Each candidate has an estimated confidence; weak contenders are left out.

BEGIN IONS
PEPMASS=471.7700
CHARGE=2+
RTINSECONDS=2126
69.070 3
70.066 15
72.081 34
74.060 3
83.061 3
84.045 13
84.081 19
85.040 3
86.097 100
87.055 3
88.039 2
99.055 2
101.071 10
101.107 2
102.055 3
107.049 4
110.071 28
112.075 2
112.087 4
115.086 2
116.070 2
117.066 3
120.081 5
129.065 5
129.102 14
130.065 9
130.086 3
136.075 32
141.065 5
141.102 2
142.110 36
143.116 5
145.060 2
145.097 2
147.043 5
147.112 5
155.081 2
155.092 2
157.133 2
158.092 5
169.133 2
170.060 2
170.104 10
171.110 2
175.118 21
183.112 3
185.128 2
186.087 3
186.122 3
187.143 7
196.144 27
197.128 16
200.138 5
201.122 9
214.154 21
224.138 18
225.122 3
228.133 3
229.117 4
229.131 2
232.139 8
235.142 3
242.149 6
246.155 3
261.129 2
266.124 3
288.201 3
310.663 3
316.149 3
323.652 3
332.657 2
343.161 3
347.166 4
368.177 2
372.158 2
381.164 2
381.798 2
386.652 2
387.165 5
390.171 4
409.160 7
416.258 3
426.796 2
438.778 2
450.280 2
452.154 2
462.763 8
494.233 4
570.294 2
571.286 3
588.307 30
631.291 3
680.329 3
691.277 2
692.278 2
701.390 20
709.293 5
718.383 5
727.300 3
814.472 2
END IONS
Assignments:
* 175.12 = y1
* 246.16 = y2
* 416.26 = y4
* 588.31 = y6
* 701.39 = y7
* 814.47 = y8
* 242.15 = b2
* 158.09 = y1-17
* 229.13 = y2-17
* 570.29 = y6-18
* 571.29 = y6-17
* 224.14 = b2-18
* 225.12 = b2-17
* 101.07 = a1
* 214.15 = a2
* 462.76 = precursor-18^2
* 228.13 = int. GGL
* 343.16 = int. IDGG
* 84.05 = immonium Q-17
* 86.10 = immonium L/I
* 88.04 = immonium D
* 112.09 = immonium R-17
Possible peptides:
  QLIDGGLAR (99%)
PTMs: none
Chemical formula: C40H71N13O13
Calculated monoisotopic mass: 941.5294 Da
Cleavages seen: 6 of 8
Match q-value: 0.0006
Source protein: Aminopeptidase (NITMOv2_0271, A0A0K2G701)
Species: Nitrospira moscoviensis
Precursor neutral mass: 941.525 Da

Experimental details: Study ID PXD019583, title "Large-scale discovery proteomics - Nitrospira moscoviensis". The analysed material came from Nitrospira moscoviensis. Sample conditions: run type: fraction series; strain: M-1; genome: NZ_CP011801.1; material: cells; medium: NOB mineral salts medium with nitrite; setting: membrane bioreactor, steady state; extract: soluble protein fraction, high pH reversed-phase fractionated; fraction: high pH fraction 3. The proteins had been digested by trypsin. The instrument in this experiment was Q Exactive.